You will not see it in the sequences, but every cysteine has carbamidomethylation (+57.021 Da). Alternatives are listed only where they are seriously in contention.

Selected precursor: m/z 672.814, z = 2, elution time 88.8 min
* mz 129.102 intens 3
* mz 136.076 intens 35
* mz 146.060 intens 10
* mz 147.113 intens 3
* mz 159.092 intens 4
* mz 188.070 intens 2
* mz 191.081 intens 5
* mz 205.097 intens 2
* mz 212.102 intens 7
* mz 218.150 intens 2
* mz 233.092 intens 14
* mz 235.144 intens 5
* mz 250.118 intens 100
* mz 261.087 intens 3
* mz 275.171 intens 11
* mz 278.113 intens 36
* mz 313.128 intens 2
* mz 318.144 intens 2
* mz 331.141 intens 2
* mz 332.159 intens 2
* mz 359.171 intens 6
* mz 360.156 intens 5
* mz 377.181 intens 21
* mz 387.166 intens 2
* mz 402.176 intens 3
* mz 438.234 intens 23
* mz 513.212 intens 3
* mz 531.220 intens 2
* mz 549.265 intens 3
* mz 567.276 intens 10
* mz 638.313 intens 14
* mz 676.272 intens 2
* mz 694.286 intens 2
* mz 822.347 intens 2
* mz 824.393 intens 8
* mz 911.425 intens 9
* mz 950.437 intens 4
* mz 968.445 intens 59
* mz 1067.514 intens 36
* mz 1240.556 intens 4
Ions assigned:
- 147.113: y1+
- 218.150: y2+
- 275.171: y3+
- 438.234: y4+
- 567.276: y5+
- 638.313: y6+
- 824.393: y7+
- 911.425: y8+
- 968.445: y9+
- 1067.514: y10+
- 278.113: b2+
- 377.181: b3+
- 129.102: y1-H2O+
- 549.265: y5-H2O+
- 950.437: y9-H2O+
- 261.087: b2-NH3+
- 359.171: b3-H2O+
- 360.156: b3-NH3+
- 250.118: a2+
- 313.128: internal GSW-H2O
- 331.141: internal GSW
- 387.166: internal WAE
- 402.176: internal GSWA
- 136.076: imm(Y)
- 159.092: imm(W)
Suggested sequence: NYVGSWAEYGAK (prob. 99%)
Chemical formula: C62H85N15O19
Calculated mass: 1343.6146 Da
Intensity explained: 86%
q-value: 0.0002
Precursor neutral mass: 1343.613 Da

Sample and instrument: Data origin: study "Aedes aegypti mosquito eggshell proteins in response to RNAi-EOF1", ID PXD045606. Sample origin: Aedes aegypti aegypti. Sample conditions: material: eggshell from mature ovarian follicles; extract: 6 M guanidine hydrochloride extraction, gel band; time: 4 days after blood meal. The digest was prepared with trypsin. The instrument used was Q Exactive Plus.